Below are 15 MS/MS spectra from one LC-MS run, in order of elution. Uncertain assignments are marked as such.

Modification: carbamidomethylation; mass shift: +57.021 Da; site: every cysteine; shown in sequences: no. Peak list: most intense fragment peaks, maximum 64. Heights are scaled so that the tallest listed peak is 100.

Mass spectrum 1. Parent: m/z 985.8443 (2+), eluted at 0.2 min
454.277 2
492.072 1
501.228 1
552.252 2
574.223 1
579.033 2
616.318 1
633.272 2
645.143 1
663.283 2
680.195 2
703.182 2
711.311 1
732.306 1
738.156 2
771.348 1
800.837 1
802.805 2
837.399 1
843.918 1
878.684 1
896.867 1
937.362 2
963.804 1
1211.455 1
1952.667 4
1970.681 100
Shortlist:
1. KQEDS[+79.9663]DKDS[+79.9663]DEEEEK, probability 60%
2. other, probability 40%
Peak labels: 501.228 -> b(4); 663.283 -> y(5); 1970.681 -> precursor

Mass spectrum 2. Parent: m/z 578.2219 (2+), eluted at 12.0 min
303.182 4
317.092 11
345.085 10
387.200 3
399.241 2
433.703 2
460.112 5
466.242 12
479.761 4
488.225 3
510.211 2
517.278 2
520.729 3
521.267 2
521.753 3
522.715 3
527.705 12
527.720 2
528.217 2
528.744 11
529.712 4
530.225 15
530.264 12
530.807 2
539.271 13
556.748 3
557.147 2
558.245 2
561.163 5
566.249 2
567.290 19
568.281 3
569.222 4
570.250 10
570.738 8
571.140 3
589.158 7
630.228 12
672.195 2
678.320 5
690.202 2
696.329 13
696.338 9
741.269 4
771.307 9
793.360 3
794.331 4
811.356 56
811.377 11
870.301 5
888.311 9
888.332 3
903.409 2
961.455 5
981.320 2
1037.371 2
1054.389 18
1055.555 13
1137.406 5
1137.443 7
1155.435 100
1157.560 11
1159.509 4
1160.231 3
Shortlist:
1. TY[+79.9663]DETYQR, probability 99%
Mods: phosphorylation on Y2
Protein match: Protein phosphatase 1 regulatory subunit 12A (PPP1R12A, O14974)
Residues: 761-768
Order not fixed by the main ion series: none
Peak labels: 303.182 -> y(2); 317.092 -> a(2); 345.085 -> b(2); 460.112 -> b(3); 466.242 -> y(3); 527.705 -> y(7)++; 561.163 -> a(4); 567.290 -> y(4); 569.222 -> precursor-H2O++; 571.140 -> b(4)-H2O; 589.158 -> b(4); 672.195 -> b(5)-H2O; 678.320 -> y(5)-H2O; 690.202 -> b(5); 696.329 -> y(5); 793.360 -> y(6)-H2O; 794.331 -> y(6)-NH3; 811.356 -> y(6); 981.320 -> b(7); 1037.371 -> y(7)-NH3; 1054.389 -> y(7); 1155.435 -> precursor

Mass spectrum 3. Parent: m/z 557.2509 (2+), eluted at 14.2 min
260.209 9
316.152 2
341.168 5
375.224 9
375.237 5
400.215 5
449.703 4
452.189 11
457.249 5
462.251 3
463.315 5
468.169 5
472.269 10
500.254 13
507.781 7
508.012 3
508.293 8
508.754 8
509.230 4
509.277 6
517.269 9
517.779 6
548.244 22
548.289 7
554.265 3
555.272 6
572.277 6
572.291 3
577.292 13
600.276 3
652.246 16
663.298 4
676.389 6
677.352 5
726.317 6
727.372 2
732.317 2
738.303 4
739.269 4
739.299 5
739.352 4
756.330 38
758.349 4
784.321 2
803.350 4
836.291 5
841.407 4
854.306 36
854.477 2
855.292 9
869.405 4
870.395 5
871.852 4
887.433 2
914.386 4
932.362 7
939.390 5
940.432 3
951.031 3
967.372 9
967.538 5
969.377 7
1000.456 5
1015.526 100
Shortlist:
1. RNS[+79.9663]VDSDLK, probability 90%
2. RNSVDS[+79.9663]DLK, probability 5%
Too few site-determining ions to place the modification firmly.
Mods: phosphorylation on S3
Protein match: SMC5-SMC6 complex localization factor protein 2 (SLF2, Q8IX21)
Residues: 338-346
Order not fixed by the main ion series: R1-V4
Peak labels for the leading candidate: 316.152 -> internal-SDL; 375.224 -> y(3); 462.251 -> y(4); 548.244 -> precursor-H2O++; 554.265 -> b(5)-H3PO4; 577.292 -> y(5); 652.246 -> b(5); 739.269 -> b(6); 756.330 -> b(7)-H3PO4; 836.291 -> b(7)-H2O; 854.306 -> b(7); 869.405 -> b(8)-H3PO4; 939.390 -> y(8)-H2O; 967.372 -> b(8)

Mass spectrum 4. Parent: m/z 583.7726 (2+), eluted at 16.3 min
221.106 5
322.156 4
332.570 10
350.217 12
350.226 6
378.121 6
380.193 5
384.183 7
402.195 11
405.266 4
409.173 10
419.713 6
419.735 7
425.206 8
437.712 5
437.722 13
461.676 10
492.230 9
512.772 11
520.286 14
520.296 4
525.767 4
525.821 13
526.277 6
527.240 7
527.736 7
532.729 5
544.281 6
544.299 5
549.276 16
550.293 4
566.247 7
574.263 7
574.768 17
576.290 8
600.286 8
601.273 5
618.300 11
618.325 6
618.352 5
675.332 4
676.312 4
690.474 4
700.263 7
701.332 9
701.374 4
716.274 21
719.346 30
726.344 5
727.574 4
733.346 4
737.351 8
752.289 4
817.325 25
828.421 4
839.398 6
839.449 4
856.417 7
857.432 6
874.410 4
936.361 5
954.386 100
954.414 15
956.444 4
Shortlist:
1. LVHTS[+79.9663]PNYR, probability 99%
Mods: phosphorylation on S5
Protein match: Probable E3 ubiquitin-protein ligase HERC1 (HERC1, Q15751)
Residues: 1498-1506
Order not fixed by the main ion series: P6-R9
Peak labels: 350.217 -> b(3); 409.173 -> y(6)++; 520.286 -> b(5)-H3PO4; 527.240 -> y(8)++; 527.736 -> y(8)++ iso1; 549.276 -> y(4); 574.768 -> precursor-H2O++; 618.300 -> y(5)-H3PO4; 716.274 -> y(5); 719.346 -> y(6)-H3PO4; 817.325 -> y(6); 856.417 -> y(7)-H3PO4; 936.361 -> y(7)-H2O; 954.386 -> y(7)

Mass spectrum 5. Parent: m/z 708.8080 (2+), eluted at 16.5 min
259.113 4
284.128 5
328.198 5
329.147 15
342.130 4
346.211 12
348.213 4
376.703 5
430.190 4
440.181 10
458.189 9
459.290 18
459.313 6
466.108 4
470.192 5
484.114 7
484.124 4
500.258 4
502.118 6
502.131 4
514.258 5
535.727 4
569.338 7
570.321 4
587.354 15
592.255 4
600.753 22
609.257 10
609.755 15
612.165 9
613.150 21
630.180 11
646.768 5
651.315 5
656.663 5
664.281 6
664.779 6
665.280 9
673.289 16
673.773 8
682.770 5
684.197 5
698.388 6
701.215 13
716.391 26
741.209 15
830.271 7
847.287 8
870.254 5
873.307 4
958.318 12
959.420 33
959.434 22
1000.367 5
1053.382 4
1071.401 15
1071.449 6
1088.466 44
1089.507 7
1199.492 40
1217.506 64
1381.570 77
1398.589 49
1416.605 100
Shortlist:
1. AQEEY[+79.9663]EQIQAK, probability 99%
Mods: phosphorylation on Y5
Protein match: Thyroid transcription factor 1-associated protein 26 (CCDC59, Q9P031)
Residues: 172-182
Order not fixed by the main ion series: Q9-K11
Peak labels: 328.198 -> y(3)-H2O; 329.147 -> b(3); 346.211 -> y(3); 430.190 -> a(4); 440.181 -> b(4)-H2O; 458.189 -> b(4); 459.290 -> y(4); 484.114 -> internal-EEY[+79.9663]-H2O; 502.118 -> internal-EEY[+79.9663]; 535.727 -> y(8)-H2O++; 570.321 -> y(5)-NH3; 587.354 -> y(5); 600.753 -> y(9)-NH3++; 609.257 -> y(9)++; 609.755 -> y(9)++ iso1; 630.180 -> internal-QEEY[+79.9663]; 664.281 -> y(10)-H2O++; 664.779 -> y(10)-NH3++; 665.280 -> y(10)-NH3++ iso1; 673.289 -> y(10)++; 684.197 -> b(5)-NH3; 698.388 -> y(6)-H2O; 701.215 -> b(5); 716.391 -> y(6); 830.271 -> b(6); 958.318 -> b(7); 959.420 -> y(7); 1053.382 -> b(8)-H2O; 1071.401 -> b(8); 1071.449 -> y(8)-NH3; 1088.466 -> y(8); 1199.492 -> y(9)-H2O; 1217.506 -> y(9); 1416.605 -> precursor

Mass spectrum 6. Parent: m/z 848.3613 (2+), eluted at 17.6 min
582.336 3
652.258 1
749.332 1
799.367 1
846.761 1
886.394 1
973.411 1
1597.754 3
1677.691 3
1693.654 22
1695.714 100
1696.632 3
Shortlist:
1. SDATNYASHS[+79.9663]PPVNR, probability 90%
Mods: phosphorylation on S10
Protein match: AMSH-like protease (STAMBPL1, Q96FJ0)
Residues: 233-247
Order not fixed by the main ion series: S1-Y6, A7-S8, P11-R15
Peak labels: 582.336 -> y(5); 652.258 -> b(6); 749.332 -> y(6); 799.367 -> precursor-H3PO4++; 886.394 -> y(7); 1695.714 -> precursor

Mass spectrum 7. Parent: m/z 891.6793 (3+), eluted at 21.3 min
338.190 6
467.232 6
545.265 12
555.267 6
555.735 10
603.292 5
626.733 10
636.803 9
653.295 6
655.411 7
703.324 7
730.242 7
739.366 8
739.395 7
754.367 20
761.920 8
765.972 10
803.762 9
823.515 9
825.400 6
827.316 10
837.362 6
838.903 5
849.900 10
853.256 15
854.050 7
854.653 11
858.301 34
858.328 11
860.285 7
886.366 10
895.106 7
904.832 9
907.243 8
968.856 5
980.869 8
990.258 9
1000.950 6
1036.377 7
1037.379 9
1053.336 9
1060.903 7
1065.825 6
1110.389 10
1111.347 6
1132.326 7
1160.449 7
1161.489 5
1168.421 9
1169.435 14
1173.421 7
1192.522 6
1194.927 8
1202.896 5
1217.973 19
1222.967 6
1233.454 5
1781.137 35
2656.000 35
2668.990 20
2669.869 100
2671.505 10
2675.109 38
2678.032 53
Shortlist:
1. THVESCCEETY[+79.9663]ETLDHGSEPGR, probability 85%
2. other, probability 15%
Mods: phosphorylation on Y11
Protein match: Protein PRR14L (PRR14L, Q5THK1)
Residues: 70-91
Order not fixed by the main ion series: T1-H2, S5-T10, Y11-H16, S18-R22
Peak labels: 467.232 -> b(4); 545.265 -> y(5); 827.316 -> y(14)-NH3++; 837.362 -> y(8)-NH3; 1036.377 -> b(16)++; 1168.421 -> y(19)++; 1217.973 -> y(20)++; 1233.454 -> b(10)

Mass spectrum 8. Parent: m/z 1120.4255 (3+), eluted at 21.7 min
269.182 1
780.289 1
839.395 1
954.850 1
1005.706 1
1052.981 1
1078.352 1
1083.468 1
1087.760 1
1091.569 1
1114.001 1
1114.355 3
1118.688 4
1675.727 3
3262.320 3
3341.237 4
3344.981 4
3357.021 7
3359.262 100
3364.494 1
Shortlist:
1. GGTM[+15.9949]TDLDEQEDESMETTGKDEDENS[+79.9663]TGNK, probability 20%
2. GGTM[+15.9949]TDLDEQEDESMETTGKDEDENST[+79.9663]GNK, probability 10%
3. GGTM[+15.9949]TDLDEQEDES[+79.9663]METTGKDEDENSTGNK, probability 5%
4. GGTMTDLDEQEDES[+79.9663]M[+15.9949]ETTGKDEDENSTGNK, probability 5%
5. other, probability 60%
Too few site-determining ions to place the modification firmly.
Peak labels for the leading candidate: 1087.760 -> precursor-H3PO4+++; 3359.262 -> precursor

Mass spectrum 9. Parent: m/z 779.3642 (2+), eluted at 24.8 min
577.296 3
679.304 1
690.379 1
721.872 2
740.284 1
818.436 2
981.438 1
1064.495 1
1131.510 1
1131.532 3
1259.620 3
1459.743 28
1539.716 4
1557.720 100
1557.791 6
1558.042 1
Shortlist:
1. LSKS[+79.9663]DEQLSSLDR, probability 90%
Mods: phosphorylation on S4
Protein match: Rap guanine nucleotide exchange factor 1 (RAPGEF1, Q13905)
Residues: 357-369
Order not fixed by the main ion series: L1-S2, K3-E6, S9-R13
Peak labels: 577.296 -> y(5); 679.304 -> y(11)++; 690.379 -> y(6); 740.284 -> b(6); 818.436 -> y(7); 981.438 -> b(8); 1131.532 -> y(10)-H3PO4; 1259.620 -> y(11)-H3PO4; 1557.720 -> precursor

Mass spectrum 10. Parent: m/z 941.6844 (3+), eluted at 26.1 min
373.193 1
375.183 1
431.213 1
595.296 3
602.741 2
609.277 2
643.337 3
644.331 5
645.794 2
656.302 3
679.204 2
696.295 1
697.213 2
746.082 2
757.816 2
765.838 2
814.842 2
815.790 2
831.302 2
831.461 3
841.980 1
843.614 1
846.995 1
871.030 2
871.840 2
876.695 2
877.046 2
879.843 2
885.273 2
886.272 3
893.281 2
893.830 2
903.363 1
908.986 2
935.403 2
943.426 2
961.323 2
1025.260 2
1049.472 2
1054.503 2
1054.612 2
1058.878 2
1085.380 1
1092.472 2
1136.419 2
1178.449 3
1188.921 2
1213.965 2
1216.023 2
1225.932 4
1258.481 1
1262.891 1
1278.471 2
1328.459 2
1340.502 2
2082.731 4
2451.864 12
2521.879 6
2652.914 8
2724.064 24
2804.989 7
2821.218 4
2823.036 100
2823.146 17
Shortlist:
1. GLMAGGRPEGQYS[+79.9663]EDEDTDTDEY[+79.9663]K, probability 35%
2. GLMAGGRPEGQYS[+79.9663]EDEDT[+79.9663]DTDEYK, probability 15%
3. GLMAGGRPEGQYS[+79.9663]EDEDTDT[+79.9663]DEYK, probability 15%
4. GLMAGGRPEGQY[+79.9663]SEDEDTDTDEY[+79.9663]K, probability 5%
5. other, probability 30%
Too few site-determining ions to place the modification firmly.
Peak labels for the leading candidate: 373.193 -> b(4); 643.337 -> b(7); 765.838 -> b(15)-H3PO4++; 885.273 -> y(13)++; 1054.503 -> b(11); 1188.921 -> y(19)-NH3++; 1225.932 -> y(20)++; 2082.731 -> y(17)-H3PO4; 2521.879 -> y(21); 2652.914 -> y(22); 2823.036 -> precursor

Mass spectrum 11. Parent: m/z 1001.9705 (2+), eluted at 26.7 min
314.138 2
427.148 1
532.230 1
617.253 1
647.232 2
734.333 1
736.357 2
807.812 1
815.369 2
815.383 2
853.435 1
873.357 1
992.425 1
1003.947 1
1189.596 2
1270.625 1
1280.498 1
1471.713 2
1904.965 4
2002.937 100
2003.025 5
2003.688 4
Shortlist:
1. SLDSEPSVPSAAKPPS[+79.9663]PEK, probability 55%
2. SLDSEPSVPS[+79.9663]AAKPPSPEK, probability 5%
3. other, probability 40%
Too few site-determining ions to place the modification firmly.
Peak labels for the leading candidate: 532.230 -> b(5); 736.357 -> y(14)++; 815.383 -> b(8); 1270.625 -> y(12)-NH3; 1471.713 -> y(14); 2002.937 -> precursor

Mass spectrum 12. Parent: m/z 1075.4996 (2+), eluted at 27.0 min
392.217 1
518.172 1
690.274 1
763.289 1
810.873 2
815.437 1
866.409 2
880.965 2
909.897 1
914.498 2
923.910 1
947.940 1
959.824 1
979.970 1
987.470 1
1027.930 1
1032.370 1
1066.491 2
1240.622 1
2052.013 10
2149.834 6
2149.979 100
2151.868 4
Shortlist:
1. S[+79.9663]AASREDLVGPEVGASPQSGR, probability 35%
2. SAAS[+79.9663]REDLVGPEVGASPQSGR, probability 20%
3. other, probability 45%
Too few site-determining ions to place the modification firmly.
Peak labels for the leading candidate: 987.470 -> y(10); 1066.491 -> precursor-H2O++; 1240.622 -> y(13); 2149.979 -> precursor

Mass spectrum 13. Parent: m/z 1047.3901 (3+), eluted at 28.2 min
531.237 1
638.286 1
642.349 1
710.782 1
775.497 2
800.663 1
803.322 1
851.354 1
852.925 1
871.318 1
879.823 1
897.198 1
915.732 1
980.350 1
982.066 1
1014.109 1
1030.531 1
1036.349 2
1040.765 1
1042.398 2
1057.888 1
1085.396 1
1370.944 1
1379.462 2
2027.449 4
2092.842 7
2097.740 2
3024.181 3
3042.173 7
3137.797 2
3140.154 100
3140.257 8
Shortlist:
1. SQSDLDDQHDYDSVAS[+79.9663]DEDT[+79.9663]DQEPLR, probability 20%
2. SQSDLDDQHDY[+79.9663]DSVAS[+79.9663]DEDTDQEPLR, probability 10%
3. SQSDLDDQHDY[+79.9663]DSVASDEDT[+79.9663]DQEPLR, probability 10%
4. SQSDLDDQHDY[+79.9663]DS[+79.9663]VASDEDTDQEPLR, probability 5%
5. other, probability 55%
Too few site-determining ions to place the modification firmly.
Peak labels for the leading candidate: 531.237 -> b(5); 642.349 -> y(5); 803.322 -> b(14)++; 1057.888 -> y(17)++; 2097.740 -> y(17)-NH3; 3140.154 -> precursor

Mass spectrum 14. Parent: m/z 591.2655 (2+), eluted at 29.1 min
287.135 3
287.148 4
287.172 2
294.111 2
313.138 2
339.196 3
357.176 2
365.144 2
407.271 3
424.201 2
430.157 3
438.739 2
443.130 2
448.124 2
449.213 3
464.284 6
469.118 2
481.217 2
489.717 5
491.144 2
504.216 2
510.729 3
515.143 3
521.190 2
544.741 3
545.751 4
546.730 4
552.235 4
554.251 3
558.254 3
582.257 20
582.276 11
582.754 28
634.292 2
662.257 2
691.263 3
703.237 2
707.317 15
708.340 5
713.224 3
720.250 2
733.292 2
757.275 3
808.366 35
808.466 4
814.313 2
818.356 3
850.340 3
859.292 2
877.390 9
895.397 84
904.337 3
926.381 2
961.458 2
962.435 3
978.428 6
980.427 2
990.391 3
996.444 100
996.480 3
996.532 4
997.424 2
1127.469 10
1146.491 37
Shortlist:
1. GQTSTY[+79.9663]GFLK, probability 99%
Mods: phosphorylation on Y6
Protein match: RNA-binding protein 15 (RBM15, Q96T37)
Residues: 411-420
Order not fixed by the main ion series: G1-Q2, G7-K10
Peak labels: 287.135 -> b(3); 448.124 -> internal-Y[+79.9663]GF; 464.284 -> y(4); 489.717 -> y(8)-H2O++; 582.257 -> precursor-H2O++; 582.754 -> precursor-NH3++; 707.317 -> y(5); 808.366 -> y(6); 877.390 -> y(7)-H2O; 895.397 -> y(7); 978.428 -> y(8)-H2O; 996.444 -> y(8)

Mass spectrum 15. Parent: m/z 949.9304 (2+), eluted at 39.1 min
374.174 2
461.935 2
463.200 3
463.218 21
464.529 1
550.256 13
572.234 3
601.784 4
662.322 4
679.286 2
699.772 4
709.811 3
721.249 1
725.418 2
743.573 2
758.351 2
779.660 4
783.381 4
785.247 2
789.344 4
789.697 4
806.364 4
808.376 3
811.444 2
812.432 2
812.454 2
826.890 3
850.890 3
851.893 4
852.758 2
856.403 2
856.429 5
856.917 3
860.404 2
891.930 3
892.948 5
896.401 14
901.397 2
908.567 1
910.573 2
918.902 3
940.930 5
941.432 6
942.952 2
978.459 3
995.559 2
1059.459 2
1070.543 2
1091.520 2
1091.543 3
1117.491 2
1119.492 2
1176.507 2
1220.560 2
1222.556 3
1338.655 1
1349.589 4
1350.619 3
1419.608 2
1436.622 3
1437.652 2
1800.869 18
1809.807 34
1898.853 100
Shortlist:
1. AQTGPLRSS[+79.9663]LEESPFEA, probability 75%
2. AQTGPLRS[+79.9663]SLEESPFEA, probability 5%
3. other, probability 20%
Too few site-determining ions to place the modification firmly.
Protein match: Magnesium-dependent phosphatase 1 (MDP1, Q86V88)
Residues: 160-176
Peak labels for the leading candidate: 463.218 -> y(4); 550.256 -> y(5); 601.784 -> b(11)-H2O++; 679.286 -> y(6); 709.811 -> b(13)-H2O++; 758.351 -> b(14)-H2O++; 811.444 -> b(8); 856.429 -> b(16)-H3PO4++; 896.401 -> b(16)-H2O++; 940.930 -> precursor-H2O++; 941.432 -> precursor-NH3++; 978.459 -> b(9); 1091.520 -> b(10); 1220.560 -> b(11); 1338.655 -> b(13)-H3PO4; 1349.589 -> b(12); 1419.608 -> b(13)-NH3; 1436.622 -> b(13); 1809.807 -> b(16); 1898.853 -> precursor

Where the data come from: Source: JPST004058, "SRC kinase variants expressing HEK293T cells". The sample was taken from Homo sapiens. Sample details: strain: HEK293T; material: cell lysate; extract: TiO2 phosphopeptide enrichment. The digesting enzyme was trypsin.